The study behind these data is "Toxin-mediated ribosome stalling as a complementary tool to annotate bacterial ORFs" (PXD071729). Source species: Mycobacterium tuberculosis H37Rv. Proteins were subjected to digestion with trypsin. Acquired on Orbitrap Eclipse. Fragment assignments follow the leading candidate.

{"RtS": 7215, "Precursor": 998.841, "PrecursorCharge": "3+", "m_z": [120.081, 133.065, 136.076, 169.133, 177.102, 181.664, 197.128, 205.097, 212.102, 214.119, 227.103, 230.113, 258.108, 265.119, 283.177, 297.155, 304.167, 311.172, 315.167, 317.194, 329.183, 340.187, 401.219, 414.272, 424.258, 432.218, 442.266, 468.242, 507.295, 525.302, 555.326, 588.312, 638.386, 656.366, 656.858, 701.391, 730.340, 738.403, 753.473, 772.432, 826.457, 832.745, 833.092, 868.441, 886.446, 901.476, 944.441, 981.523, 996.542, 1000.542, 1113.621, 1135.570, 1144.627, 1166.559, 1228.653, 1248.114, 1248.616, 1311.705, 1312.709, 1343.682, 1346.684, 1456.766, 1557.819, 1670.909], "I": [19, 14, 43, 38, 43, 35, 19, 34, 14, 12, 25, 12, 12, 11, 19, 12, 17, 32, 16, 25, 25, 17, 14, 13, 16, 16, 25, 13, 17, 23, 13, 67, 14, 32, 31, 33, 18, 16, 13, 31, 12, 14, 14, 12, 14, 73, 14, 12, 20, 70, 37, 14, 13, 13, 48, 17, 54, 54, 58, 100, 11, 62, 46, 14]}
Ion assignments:
  555.326 y5
  753.473 y7 +VV
  996.542 y9 +DQ
  1311.705 y12 +PAF
  656.366 y12++
  1248.114 y22++
  205.097 b2 +GF
  304.167 b3 +V
  401.219 b4 +P
  1456.766 y13-H2O
  177.102 a2
  340.187 internal PEI
  730.340 internal PEIQFD
  120.081 immonium F
  136.076 immonium Y
  1312.709 y12 isotope
Sequence: GFVPVPEIQFDGFSYPAFDQVVSHLAK (good, 90%)
Modified residues: none
Calculated mass: 2993.4963 Da
Intensity explained: 28%
Cleavages seen: 8 of 26
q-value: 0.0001
Protein: 3-methyl-2-oxobutanoate dehydrogenase subunit beta (bkdB, P9WIS1)
Neutral mass: 2993.501 Da